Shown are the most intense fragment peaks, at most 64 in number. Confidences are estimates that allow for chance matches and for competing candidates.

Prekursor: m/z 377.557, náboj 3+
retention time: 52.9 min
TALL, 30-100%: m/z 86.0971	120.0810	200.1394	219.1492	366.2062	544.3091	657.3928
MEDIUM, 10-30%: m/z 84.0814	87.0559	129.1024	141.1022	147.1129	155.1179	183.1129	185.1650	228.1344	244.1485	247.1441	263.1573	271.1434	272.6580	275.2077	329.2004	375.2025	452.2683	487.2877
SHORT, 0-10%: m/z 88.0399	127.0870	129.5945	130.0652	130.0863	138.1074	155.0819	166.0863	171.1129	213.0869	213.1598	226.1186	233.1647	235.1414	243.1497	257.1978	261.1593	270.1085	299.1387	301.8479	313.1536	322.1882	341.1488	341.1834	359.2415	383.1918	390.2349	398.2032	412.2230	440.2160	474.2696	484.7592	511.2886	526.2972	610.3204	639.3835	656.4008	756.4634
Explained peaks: 147.11: y1; 275.21: y2; 138.11: y2^2; 390.23: y3; 487.29: y4; 244.15: y4^2; 544.31: y5; 272.66: y5^2; 657.39: y6; 329.20: y6^2; 756.46: y7; 452.27: y8^2; 301.85: y8^3; 228.13: b2; 375.20: b3; 474.27: b4; 129.10: y1-18; 130.09: y1-17; 257.20: y2-18; 129.59: y2-17^2; 235.14: y4-18^2; 526.30: y5-18; 639.38: y6-18; 87.06: a1; 200.14: a2; 127.09: GP-28 internal; 155.08: GP internal; 171.11: IG internal; 185.17: VI-28 internal; 213.09: PD internal; 213.16: VI internal; 219.15: FV-28 internal; 233.16: IF-28 internal; 247.14: FV internal; 261.16: IF internal; 270.11: GPD internal; 341.18: PDK internal; 383.19: IGPD internal; 398.20: GPDK internal; 84.08: imm K-17; 86.10: imm L/I; 88.04: imm D; 120.08: imm F
Likeliest peptide: NIFVIGPDKK
How sure: 99%
PTMs: none
Elemental formula: C53H87N13O14
Cleavages seen: 8 of 9
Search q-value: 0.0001
Residues whose order the peaks leave open: N1-I2

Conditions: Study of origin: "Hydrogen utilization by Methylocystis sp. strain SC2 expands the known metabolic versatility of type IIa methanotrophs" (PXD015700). Organism of origin: Methylocystis hydrogenophila. Sample conditions: strain: SC2; material: cells. Digestion enzyme: trypsin. Instrument of acquisition: Q Exactive.